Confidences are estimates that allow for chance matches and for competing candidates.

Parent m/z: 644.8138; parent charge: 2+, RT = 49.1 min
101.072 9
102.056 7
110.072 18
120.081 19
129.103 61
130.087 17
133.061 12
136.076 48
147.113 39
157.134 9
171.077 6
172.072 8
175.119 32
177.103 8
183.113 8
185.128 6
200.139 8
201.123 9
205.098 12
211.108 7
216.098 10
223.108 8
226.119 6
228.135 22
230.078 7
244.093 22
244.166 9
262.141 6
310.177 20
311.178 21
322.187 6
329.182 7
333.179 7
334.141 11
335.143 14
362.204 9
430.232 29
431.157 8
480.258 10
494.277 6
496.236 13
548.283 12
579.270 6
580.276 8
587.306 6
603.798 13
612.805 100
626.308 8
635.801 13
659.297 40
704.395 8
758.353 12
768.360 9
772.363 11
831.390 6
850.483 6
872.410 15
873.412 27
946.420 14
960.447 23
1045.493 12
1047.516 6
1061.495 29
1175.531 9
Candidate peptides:
1) INTSTEYTFGR [99%]
Modifications: none
Bond coverage: 7 of 10
Protein's organism: Segatella baroniae
Fragment matches:
Imm-E 102.056
Imm-F 120.081
Imm-Y 136.076
y1 175.119
a2 200.139
b2-NH3 211.108
b2 228.135
b3 329.182
y4 480.258
y10-H2O++ 579.270
y6 772.363
y7 873.412
y8 960.447
y9 1061.495
y10 1175.531

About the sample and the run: Sampled organism(s): Segatella baroniae B14. The sample: strain: B14; material: cells; medium: M2-B. The peptides result from digestion with trypsin. Instrument and fragmentation method: Q Exactive HF, HCD.